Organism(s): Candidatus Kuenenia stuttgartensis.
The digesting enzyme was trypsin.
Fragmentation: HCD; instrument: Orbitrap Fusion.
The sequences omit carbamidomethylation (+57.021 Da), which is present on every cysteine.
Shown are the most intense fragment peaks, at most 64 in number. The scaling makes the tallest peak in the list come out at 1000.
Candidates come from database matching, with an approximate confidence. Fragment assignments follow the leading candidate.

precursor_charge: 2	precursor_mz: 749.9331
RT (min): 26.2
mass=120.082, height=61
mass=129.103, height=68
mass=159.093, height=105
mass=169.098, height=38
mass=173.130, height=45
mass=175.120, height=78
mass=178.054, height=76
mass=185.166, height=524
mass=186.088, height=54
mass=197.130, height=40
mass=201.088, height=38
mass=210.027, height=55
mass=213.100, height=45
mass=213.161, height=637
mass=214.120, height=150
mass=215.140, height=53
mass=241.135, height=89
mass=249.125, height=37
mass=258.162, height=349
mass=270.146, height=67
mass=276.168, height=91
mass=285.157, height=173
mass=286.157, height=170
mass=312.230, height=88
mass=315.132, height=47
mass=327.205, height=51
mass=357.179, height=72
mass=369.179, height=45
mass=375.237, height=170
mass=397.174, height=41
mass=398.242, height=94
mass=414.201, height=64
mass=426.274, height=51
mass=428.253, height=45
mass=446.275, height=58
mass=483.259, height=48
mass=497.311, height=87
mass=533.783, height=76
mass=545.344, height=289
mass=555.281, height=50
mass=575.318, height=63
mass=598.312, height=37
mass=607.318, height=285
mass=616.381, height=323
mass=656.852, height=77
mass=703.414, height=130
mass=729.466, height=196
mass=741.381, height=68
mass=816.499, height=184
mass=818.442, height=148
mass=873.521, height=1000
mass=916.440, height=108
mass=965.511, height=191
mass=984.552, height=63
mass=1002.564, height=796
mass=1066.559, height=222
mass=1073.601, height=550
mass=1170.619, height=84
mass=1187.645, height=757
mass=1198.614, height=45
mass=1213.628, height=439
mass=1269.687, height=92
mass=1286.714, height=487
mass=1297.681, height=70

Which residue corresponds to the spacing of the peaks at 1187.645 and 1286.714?
The observed gap, 99.069, agrees with the residue mass of valine (V), 99.068.

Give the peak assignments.
m/z 175.12: y1 +R
m/z 276.17: y2 +T
m/z 375.24: y3 +V
m/z 545.34: y5 +GI
m/z 616.38: y6 +A
m/z 729.47: y7 +L
m/z 816.50: y8 +S
m/z 873.52: y9 +G
m/z 1002.56: y10 +E
m/z 1073.60: y11 +A
m/z 1187.65: y12 +N
m/z 1286.71: y13 +V
m/z 213.16: b2 +VI
m/z 312.23: b3 +V
m/z 426.27: b4 +N
m/z 497.31: b5 +A
m/z 984.55: y10-H2O
m/z 1170.62: y12-NH3
m/z 1269.69: y13-NH3
m/z 185.17: a2
m/z 186.09: internal NA
m/z 201.09: internal AE
m/z 214.12: internal VN
m/z 285.16: internal VNA
m/z 315.13: internal NAE
m/z 327.21: internal IVN
m/z 398.24: internal IVNA
m/z 414.20: internal VNAE

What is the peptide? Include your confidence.
VIVNAEGSLAGIVTR
Confidence: 99%
Competing matches: nothing close